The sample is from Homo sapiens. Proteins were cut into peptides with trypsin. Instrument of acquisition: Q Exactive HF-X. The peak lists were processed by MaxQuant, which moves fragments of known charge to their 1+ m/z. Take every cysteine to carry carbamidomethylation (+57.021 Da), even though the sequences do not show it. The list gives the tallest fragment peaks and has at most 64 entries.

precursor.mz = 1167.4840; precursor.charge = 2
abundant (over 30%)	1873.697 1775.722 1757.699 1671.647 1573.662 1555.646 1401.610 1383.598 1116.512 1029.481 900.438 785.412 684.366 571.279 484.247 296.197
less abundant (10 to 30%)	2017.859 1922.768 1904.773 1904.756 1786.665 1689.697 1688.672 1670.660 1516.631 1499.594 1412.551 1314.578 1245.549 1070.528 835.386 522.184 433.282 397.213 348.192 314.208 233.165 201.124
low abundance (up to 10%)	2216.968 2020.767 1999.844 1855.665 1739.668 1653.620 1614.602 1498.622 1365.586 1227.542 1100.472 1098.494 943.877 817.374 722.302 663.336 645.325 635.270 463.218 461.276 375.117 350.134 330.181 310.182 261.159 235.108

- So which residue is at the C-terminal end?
  R, that is, arginine.

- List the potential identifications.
  LSLFSDGDSS(+79.97)ESEDTLSSSER(+6.02)
Chance of being right: 98%

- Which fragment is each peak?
  - b2, 201.124
- internal LF-CO, 233.165
- internal FS, 235.108
- internal LF, 261.159
- b3-H2O, 296.197
- y2, 310.182
- b3, 314.208
- internal SLF-H2O, 330.181
- internal SLF, 348.192
- internal FSD, 350.134
- internal SDGD, 375.117
- y3, 397.213
- a4, 433.282
- b4, 461.276
- internal LFSD, 463.218
- y4, 484.247
- y5, 571.279
- b6-H2O, 645.325
- b6, 663.336
- y6, 684.366
- y7, 785.412
- b8-H2O, 817.374
- b8, 835.386
- y8, 900.438
- y9, 1029.481
- y10-H2O, 1098.494
- y10, 1116.512
- y11-H2O, 1227.542
- y11, 1245.549
- y12-H3PO4, 1314.578
- y13-H3PO4, 1401.610
- y12, 1412.551
- y13, 1499.594
- y14-H3PO4, 1516.631
- y15-H3PO4, 1573.662
- y14, 1614.602
- y15-H2O, 1653.620
- y15, 1671.647
- y16-H3PO4, 1688.672
- y17-H3PO4, 1775.722
- y16, 1786.665
- y17, 1873.697
- y18-H3PO4, 1922.768
- y18, 2020.767

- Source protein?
  Serine/threonine-protein kinase VRK3 (VRK3, Q8IV63), residues 74 to 94.

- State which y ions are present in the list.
  y2, y3, y4, y5, y6, y7, y8, y9, y10, y11, y12, y13, y14, y15, y16, y17 and y18.

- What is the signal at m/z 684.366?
  m/z 684.366, ion y6, the last 6 residues (LSSSER), charge 1+.